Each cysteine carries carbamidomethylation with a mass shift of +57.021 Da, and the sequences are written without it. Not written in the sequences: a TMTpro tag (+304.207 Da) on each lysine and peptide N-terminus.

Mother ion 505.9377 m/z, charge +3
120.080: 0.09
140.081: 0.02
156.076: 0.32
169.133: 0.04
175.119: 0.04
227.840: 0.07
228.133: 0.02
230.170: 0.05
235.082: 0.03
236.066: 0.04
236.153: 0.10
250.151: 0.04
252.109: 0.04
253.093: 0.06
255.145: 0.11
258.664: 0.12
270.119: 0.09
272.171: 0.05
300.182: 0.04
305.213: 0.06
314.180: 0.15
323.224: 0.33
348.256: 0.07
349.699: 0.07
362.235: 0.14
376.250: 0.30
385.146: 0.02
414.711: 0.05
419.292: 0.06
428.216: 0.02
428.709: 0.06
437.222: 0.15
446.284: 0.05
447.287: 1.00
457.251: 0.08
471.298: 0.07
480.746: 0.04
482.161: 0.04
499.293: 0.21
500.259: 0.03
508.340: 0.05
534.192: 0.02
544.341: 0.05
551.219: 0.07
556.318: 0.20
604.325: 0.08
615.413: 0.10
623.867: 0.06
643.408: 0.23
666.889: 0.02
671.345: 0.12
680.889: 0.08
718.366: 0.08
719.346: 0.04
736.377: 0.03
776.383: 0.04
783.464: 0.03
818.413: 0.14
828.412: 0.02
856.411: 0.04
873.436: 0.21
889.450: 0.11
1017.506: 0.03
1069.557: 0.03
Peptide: GHQAFDVGQPR
Certainty: 0.99
PTMs: only the fixed ones; Formula: C60[13C]7H103N19[15N]2O19; Calculated monoisotopic mass: 1514.7915 Da; Source protein: Cation-independent mannose-6-phosphate receptor (IGF2R, P11717); Taxon: Homo sapiens; Neutral mass: 1514.791 Da
Fragment ions:
imm(F): 120.080
y1+: 175.119
b2++: 250.151
y2-NH3+: 255.145
y2+: 272.171
cleaved tag: 305.213
b3++: 314.180
b4++: 349.699
b1+: 362.235
y4+: 457.251
a2+: 471.298
b6++: 480.746
b2+: 499.293
precursor-NH3+++: 500.259
y5+: 556.318
y6+: 671.345
y7+: 818.413
y8+: 889.450
y9+: 1017.506

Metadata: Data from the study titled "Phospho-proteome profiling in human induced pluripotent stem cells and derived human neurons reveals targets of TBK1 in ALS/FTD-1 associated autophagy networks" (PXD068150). Sample origin: Homo sapiens. Recorded for this sample: method: TMTpro 18-plex, Orbitrap HCD MS2. Protein cleavage by trypsin. Acquired with HCD fragmentation.